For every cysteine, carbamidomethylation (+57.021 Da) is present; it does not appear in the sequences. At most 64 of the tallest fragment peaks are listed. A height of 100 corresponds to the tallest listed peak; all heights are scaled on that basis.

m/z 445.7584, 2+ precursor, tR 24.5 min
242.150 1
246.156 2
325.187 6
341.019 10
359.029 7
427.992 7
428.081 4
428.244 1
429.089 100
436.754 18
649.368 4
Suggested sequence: QLPTYLR, 60%
Precursor neutral mass: 889.502 Da
Ion assignments:
b2: 242.150
y5(2+): 325.187
parent-H2O(2+): 436.754
y5: 649.368

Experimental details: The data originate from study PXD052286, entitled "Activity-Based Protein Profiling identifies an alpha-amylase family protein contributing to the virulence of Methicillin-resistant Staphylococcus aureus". The sample under study is from Staphylococcus aureus. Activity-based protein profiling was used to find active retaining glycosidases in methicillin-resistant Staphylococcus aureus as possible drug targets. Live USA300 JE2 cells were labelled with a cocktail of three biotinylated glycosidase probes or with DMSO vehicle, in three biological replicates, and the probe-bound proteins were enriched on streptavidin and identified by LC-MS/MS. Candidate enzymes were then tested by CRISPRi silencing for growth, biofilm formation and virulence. Experimental condition: strain: USA300 JE2; material: cells; medium: tryptic soy agar with 100 mM MgCl2; time: 24 h growth; extract: streptavidin enrichment of probe-labelled proteins. Enzyme: trypsin. Mass spectrometer: LTQ Orbitrap. Fragmentation method: CID.